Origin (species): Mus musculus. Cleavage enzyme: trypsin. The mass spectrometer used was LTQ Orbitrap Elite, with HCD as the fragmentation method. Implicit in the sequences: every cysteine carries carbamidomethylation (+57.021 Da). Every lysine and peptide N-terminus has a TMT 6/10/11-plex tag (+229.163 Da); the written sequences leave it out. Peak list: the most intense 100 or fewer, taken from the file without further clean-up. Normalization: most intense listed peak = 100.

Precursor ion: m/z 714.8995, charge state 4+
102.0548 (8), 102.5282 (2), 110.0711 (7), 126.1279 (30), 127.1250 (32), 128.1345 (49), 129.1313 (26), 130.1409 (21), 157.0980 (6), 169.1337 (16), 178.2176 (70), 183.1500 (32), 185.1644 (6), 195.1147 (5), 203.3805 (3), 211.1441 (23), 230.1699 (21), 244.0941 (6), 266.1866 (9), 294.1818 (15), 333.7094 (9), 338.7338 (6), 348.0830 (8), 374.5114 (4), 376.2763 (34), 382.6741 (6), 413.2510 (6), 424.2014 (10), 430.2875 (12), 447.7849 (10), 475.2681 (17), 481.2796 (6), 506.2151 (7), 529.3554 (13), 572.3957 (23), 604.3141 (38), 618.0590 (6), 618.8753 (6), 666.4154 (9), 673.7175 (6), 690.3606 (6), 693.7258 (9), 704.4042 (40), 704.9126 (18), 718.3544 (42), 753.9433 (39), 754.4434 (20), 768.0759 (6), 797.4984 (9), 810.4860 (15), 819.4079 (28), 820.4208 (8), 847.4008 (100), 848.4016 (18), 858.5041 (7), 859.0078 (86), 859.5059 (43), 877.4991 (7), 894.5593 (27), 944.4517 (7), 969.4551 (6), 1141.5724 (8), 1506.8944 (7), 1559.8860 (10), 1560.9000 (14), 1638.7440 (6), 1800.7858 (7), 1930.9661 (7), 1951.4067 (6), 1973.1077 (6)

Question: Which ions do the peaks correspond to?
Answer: 376.2763 -> y1 +K; 572.3957 -> y3 +PV; 797.4984 -> y5 +PQ; 894.5593 -> y6 +P; 447.7849 -> y6^2+; 618.8753 -> y8^2+ +WR; 704.4042 -> y10^2+ +GN; 753.9433 -> y11^2+ +V; 810.4860 -> y12^2+ +L; 859.0078 -> y13^2+ +P; 475.2681 -> b3 +SSA; 604.3141 -> b4 +E; 718.3544 -> b5 +N; 847.4008 -> b6 +E; 944.4517 -> b7 +P; 690.3606 -> a5; 819.4079 -> a6; 157.0980 -> VG internal; 183.1500 -> PL-28 internal; 195.1147 -> PP internal; 211.1441 -> PL internal; 244.0941 -> EN internal; 294.1818 -> PPV internal; 481.2796 -> PLVGN internal; 102.0548 -> immonium E; 230.1699 -> intact tag; 126.1279 -> reporter ion; 127.1250 -> reporter ion; 128.1345 -> reporter ion; 129.1313 -> reporter ion; 130.1409 -> reporter ion; 754.4434 -> y11^2+ M+1; 848.4016 -> b6 M+1; 859.5059 -> y13^2+ M+1

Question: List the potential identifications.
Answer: SSAENEPPVPLVGNWRPPQPVK, probability 99%

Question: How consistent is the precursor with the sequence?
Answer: theoretical_mz=714.8998; error=-0.4 ppm.

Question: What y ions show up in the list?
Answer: y1, y3, y5, y6, y8, y10, y11, y12 and y13.

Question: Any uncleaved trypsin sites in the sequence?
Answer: None.

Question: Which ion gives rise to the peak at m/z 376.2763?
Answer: m/z 376.2763: y1, the last residue (K), charge 1+.